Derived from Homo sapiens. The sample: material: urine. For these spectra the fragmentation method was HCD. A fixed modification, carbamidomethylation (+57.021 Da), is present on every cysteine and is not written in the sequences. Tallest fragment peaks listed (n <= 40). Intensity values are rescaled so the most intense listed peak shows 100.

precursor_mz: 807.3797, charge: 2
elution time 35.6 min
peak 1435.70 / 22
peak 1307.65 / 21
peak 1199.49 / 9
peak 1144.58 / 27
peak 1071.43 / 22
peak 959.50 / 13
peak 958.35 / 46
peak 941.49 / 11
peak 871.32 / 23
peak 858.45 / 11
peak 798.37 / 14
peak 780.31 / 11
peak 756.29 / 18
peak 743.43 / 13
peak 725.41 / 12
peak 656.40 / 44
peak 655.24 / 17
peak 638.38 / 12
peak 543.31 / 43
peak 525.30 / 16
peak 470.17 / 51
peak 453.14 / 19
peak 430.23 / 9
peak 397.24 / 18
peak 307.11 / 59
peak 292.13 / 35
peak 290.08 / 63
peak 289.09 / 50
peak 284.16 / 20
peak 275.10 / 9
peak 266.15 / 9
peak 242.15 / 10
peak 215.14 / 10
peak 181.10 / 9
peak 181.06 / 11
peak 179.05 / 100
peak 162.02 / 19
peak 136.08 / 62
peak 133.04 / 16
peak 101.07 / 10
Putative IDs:
  ITSLQLSDTGQYQC	almost certain
Mods: only the fixed ones | Bonds covered: 10 of 13 | Source protein: Tyrosine-protein kinase receptor UFO (AXL, P30530) | Location: 104-117 | Organism: Homo sapiens
Assignments: Q immonium at 101.07; C(cam) immonium at 133.04; Y immonium at 136.08; y1 at 179.05; b2 at 215.14; int(LQ) at 242.15; b3-H2O at 284.16; y2-H2O at 289.09; y2-NH3 at 290.08; int(QY) at 292.13; y2 at 307.11; b4-H2O at 397.24; int(TSLQ) at 430.23; y3-NH3 at 453.14; y3 at 470.17; b5-H2O at 525.30; b5 at 543.31; b6-H2O at 638.38; y5 at 655.24; b6 at 656.40; b7-H2O at 725.41; b7 at 743.43; y6 at 756.29; parent-H2O^2+ at 798.37; b8 at 858.45; y7 at 871.32; b9-H2O at 941.49; y8 at 958.35; b9 at 959.50; y9 at 1071.43; b11 at 1144.58; y10 at 1199.49; b12 at 1307.65; b13 at 1435.70